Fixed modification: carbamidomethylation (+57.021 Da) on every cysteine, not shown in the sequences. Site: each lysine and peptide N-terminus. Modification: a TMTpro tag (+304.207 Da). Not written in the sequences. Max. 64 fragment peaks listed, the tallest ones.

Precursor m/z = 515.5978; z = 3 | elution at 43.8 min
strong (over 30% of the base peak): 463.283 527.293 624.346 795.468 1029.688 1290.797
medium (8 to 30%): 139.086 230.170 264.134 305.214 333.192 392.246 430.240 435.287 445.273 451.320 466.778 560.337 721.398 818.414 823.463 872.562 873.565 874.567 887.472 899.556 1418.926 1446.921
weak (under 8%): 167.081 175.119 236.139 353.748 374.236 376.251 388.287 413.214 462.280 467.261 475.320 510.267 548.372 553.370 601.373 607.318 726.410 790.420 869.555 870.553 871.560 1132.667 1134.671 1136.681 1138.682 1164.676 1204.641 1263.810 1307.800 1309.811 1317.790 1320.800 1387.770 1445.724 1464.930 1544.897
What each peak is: 175.119 [y1]; 333.192 [y3]; 430.240 [y4]; 527.293 [y5]; 624.346 [y6]; 721.398 [y7]; 392.246 [b1]; 463.283 [b2]; 560.337 [b3]; 413.214 [y4-NH3]; 510.267 [y5-NH3]; 607.318 [y6-NH3]; 790.420 [y8-H3PO4]; 887.472 [y9-H3PO4]; 445.273 [b2-H2O]; 726.410 [b5-H3PO4]; 823.463 [b6-H3PO4]; 435.287 [a2]; 305.214 [tag ion]
Best hit: SAPPS[Phospho]PPPPGTR [high, 99%]
Modifications: phosphorylation on S5
Matched intensity: 45%
Cleavages seen: 9 of 11
Protein: G-protein-signaling modulator 3 (Gpsm3, Q3U1Z5)
Location: 34-45
Species: Mus musculus
Neutral mass: 1543.772 Da

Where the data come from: The sample was prepared from Mus musculus. Sample details: material: chondrocytes; extract: phosphopeptide enriched (Fe-NTA); fraction: 12. The peptides result from digestion with trypsin. MS/MS acquired on Orbitrap Fusion Lumos.